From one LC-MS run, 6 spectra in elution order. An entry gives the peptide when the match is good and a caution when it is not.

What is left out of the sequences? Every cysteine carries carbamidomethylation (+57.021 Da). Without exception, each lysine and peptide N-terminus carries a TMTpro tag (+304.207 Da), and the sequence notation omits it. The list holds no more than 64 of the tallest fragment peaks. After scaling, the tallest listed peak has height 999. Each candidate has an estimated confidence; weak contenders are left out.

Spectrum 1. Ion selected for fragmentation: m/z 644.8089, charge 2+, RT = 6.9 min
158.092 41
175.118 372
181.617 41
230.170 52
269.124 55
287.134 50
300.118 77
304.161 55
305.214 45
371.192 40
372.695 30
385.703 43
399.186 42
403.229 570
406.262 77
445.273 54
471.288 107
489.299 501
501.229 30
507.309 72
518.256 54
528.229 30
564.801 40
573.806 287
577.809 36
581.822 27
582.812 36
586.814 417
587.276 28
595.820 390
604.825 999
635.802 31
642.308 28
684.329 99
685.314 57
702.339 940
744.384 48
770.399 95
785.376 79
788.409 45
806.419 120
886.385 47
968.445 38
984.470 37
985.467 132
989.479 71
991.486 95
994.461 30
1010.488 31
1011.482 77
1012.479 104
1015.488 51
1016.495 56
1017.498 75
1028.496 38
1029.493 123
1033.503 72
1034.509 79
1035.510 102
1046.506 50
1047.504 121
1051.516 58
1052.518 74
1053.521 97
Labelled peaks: {"158.09": "y1-NH3", "175.12": "y1", "287.13": "y2-NH3", "300.12": "internal PSD", "304.16": "y2", "305.21": "intact tag", "399.19": "internal PSDV", "403.23": "y3", "406.26": "b1", "489.30": "b2-H3PO4", "501.23": "y4-NH3", "518.26": "y4", "528.23": "internal PSDVE", "587.28": "b2", "595.82": "precursor-H3PO4 2+", "635.80": "precursor-H2O 2+", "684.33": "b3", "685.31": "y6-NH3", "702.34": "y6", "785.38": "y7-H3PO4", "788.41": "b5-H3PO4", "886.39": "b5"}
Best hit: TT[+79.9663]PSDVER
Posterior probability: 95%
Also possible: TTPS[+79.9663]DVER (5%)
The doubt is over which residue is modified.

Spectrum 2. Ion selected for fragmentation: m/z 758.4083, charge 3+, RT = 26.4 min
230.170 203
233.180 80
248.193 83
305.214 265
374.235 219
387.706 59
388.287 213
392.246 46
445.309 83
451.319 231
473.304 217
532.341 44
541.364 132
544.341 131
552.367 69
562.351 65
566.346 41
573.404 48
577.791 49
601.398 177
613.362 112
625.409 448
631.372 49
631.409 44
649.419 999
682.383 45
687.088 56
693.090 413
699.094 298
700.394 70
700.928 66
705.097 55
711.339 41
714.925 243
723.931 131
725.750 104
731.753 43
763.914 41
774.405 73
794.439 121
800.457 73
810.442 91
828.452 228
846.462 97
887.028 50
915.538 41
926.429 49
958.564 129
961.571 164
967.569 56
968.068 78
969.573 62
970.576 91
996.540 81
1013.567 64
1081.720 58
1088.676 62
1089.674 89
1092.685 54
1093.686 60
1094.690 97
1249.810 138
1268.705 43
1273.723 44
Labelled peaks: {"305.21": "intact tag", "451.32": "y1", "473.30": "b2-H3PO4", "541.36": "y4 2+", "544.34": "b3-H3PO4", "552.37": "y2", "601.40": "internal PAK", "625.41": "y6 2+", "631.37": "b4-H3PO4", "631.41": "y3-H2O", "649.42": "y3", "711.34": "b4-H2O", "725.75": "precursor-H3PO4 3+", "763.91": "b9-H3PO4 2+", "926.43": "b6-H3PO4", "1081.72": "y4", "1249.81": "y6"}
Best hit: S[+79.9663]VASS[+79.9663]QPAKPTK
Posterior probability: 60%
Also possible: SVAS[+79.9663]S[+79.9663]QPAKPTK (25%); S[+79.9663]VAS[+79.9663]SQPAKPTK (15%)
The doubt is over which residue is modified.

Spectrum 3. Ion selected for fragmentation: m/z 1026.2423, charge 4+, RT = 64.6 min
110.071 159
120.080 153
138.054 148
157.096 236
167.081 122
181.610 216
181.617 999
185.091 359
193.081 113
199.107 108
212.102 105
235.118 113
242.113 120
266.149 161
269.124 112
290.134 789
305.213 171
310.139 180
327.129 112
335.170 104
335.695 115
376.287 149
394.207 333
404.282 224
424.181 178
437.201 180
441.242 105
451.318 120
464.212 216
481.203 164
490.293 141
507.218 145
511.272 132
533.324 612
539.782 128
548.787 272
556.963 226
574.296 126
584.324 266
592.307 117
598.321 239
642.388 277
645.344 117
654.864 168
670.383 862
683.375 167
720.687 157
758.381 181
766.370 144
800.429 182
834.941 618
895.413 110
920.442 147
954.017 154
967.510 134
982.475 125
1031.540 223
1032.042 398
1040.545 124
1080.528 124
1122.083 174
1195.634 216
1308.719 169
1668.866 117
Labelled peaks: {"110.07": "immonium H", "120.08": "immonium F", "157.10": "internal GV", "167.08": "internal PS-H2O", "185.09": "internal PS", "193.08": "y2", "199.11": "internal PT", "212.10": "internal PN", "235.12": "internal HP", "266.15": "internal PPA", "269.12": "internal PNG", "290.13": "y3", "305.21": "intact tag", "310.14": "internal PPD", "327.13": "internal PDN", "335.70": "b3 2+", "376.29": "a1", "394.21": "internal PPAQ", "404.28": "b1", "424.18": "internal PPDN", "437.20": "y4", "441.24": "b5 2+", "464.21": "internal PGPPD", "511.27": "b7-H2O 2+", "533.32": "b2", "539.78": "b8-H2O 2+", "548.79": "b8 2+", "592.31": "internal PPAQPT", "598.32": "b9 2+", "642.39": "a3", "654.86": "b10 2+", "670.38": "b3", "683.38": "b11 2+", "720.69": "b18 3+", "800.43": "b13 2+", "834.94": "b14-H3PO4 2+", "967.51": "b17-H3PO4 2+", "1031.54": "b18-H3PO4 2+", "1032.04": "b18-H3PO4 2+ isotope", "1080.53": "b18 2+", "1195.63": "b9", "1308.72": "b10", "1668.87": "b14-H3PO4"}
Best hit: VEHPNGTGVLGPHS[+79.9663]PPAQPTPGPPDNTLQETGTFPSS
Posterior probability: 90%

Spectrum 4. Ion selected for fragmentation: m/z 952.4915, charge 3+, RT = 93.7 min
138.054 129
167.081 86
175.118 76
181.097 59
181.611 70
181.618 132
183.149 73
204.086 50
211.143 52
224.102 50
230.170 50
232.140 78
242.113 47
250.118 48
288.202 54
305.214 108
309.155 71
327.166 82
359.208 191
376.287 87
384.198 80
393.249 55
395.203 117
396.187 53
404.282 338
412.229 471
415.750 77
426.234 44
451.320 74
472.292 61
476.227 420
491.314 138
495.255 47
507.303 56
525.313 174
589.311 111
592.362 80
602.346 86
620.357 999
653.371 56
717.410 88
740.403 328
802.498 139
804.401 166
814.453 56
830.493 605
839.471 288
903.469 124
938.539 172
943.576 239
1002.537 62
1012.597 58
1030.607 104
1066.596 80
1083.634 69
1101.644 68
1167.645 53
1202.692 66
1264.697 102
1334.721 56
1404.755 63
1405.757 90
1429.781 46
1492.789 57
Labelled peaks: {"175.12": "y1", "183.15": "internal PL-CO", "211.14": "internal PL", "232.14": "y2", "305.21": "intact tag", "309.16": "internal PTQ-H2O", "327.17": "internal PTQ", "376.29": "a1", "404.28": "b1", "412.23": "y4-CH4SO", "426.23": "internal PTQV", "476.23": "y4", "491.31": "b2", "525.31": "y5-CH4SO", "589.31": "y5", "592.36": "a3", "602.35": "b3-H2O", "620.36": "b3", "653.37": "y6-CH4SO", "717.41": "b4", "740.40": "y7-CH4SO", "802.50": "a5", "804.40": "y7", "830.49": "b5", "839.47": "y8-CH4SO", "903.47": "y8", "938.54": "y9-CH4SO", "943.58": "b6", "1002.54": "y9", "1012.60": "b7-H2O", "1030.61": "b7", "1066.60": "y10-CH4SO", "1083.63": "b8-H2O", "1101.64": "b8", "1167.65": "y11-CH4SO", "1202.69": "b9", "1264.70": "y12-CH4SO", "1429.78": "b12-H3PO4"}
Best hit: VSEPLLSATSAS[+79.9663]PTQVVSQLPM[+15.9949]GR
Posterior probability: 70%
Also possible: VSEPLLSATS[+79.9663]ASPTQVVSQLPM[+15.9949]GR (20%); VSEPLLSATSASPT[+79.9663]QVVSQLPM[+15.9949]GR (10%)
The doubt is over which residue is modified.

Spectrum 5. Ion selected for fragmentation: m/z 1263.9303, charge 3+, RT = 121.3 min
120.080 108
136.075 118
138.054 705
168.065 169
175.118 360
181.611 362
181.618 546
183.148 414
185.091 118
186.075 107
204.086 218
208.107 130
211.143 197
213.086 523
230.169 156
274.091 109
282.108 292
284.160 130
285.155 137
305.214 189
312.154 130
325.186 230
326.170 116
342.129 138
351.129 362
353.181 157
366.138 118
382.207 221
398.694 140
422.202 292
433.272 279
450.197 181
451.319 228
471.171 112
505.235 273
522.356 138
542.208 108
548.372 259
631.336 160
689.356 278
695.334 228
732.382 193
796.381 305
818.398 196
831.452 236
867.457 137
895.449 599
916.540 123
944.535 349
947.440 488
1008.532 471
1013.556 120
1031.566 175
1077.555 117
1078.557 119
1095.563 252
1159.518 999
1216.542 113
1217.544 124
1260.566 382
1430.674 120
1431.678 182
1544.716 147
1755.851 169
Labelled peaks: {"120.08": "immonium F", "175.12": "y1", "285.16": "internal ING", "305.21": "intact tag", "312.15": "internal PDV", "325.19": "internal PIN", "326.17": "internal DPI", "342.13": "internal PDE", "382.21": "internal PING", "433.27": "b1", "471.17": "internal PDEE", "505.24": "y4", "542.21": "internal PDEEA", "631.34": "b3-CH4SO", "689.36": "y6", "695.33": "b3", "732.38": "b4-CH4SO", "796.38": "b4", "818.40": "y7", "831.45": "b5-CH4SO", "867.46": "a5", "895.45": "b5", "944.54": "b6-CH4SO", "947.44": "y8", "1008.53": "b6", "1031.57": "b7-CH4SO", "1077.56": "b7-H2O", "1078.56": "b7-H2O isotope", "1095.56": "b7", "1159.52": "y10", "1260.57": "y11", "1430.67": "y13", "1431.68": "y13 isotope", "1544.72": "y14"}
Best hit: QM[+15.9949]DTVLSSS[+79.9663]PDVLFDPINGLTPDEEALSNER
Posterior probability: 70%
Also possible: QM[+15.9949]DTVLSS[+79.9663]SPDVLFDPINGLTPDEEALSNER (25%)
The doubt is over which residue is modified.

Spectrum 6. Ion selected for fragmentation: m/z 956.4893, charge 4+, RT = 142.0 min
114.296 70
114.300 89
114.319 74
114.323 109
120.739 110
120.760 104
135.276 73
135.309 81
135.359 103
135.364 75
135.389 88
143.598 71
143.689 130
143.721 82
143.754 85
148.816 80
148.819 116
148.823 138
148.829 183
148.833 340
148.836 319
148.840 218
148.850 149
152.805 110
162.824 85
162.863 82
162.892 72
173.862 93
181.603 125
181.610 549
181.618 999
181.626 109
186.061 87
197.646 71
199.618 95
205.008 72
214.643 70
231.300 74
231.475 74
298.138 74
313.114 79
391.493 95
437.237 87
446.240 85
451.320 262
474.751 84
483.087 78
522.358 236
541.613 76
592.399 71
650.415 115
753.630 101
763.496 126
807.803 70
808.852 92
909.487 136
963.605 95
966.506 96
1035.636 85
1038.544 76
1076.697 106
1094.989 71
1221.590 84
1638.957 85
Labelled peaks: {"451.32": "y1", "522.36": "y2", "650.42": "y3", "763.50": "y4", "909.49": "b6", "963.61": "y6", "966.51": "b7", "1076.70": "y7", "1221.59": "b10-H3PO4"}
Best hit: LSDSTTGADS[+79.9663]LLDISSEADQQDLLSLLQAK
Posterior probability: 35%
Also possible: LSDS[+79.9663]TTGADSLLDISSEADQQDLLSLLQAK (10%); LSDSTTGADSLLDIS[+79.9663]SEADQQDLLSLLQAK (10%); LSDSTTGADSLLDISS[+79.9663]EADQQDLLSLLQAK (10%); something else (35%)
The doubt is over which residue is modified.

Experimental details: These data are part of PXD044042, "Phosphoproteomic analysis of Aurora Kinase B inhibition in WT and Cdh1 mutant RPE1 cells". The sample was prepared from Homo sapiens. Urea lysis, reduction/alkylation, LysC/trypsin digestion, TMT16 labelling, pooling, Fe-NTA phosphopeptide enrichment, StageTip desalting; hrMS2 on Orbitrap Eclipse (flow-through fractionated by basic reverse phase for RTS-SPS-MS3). The peptides come from proteins digested with trypsin. The peptide ions were fragmented by HCD; the mass spectrometer was Orbitrap Eclipse.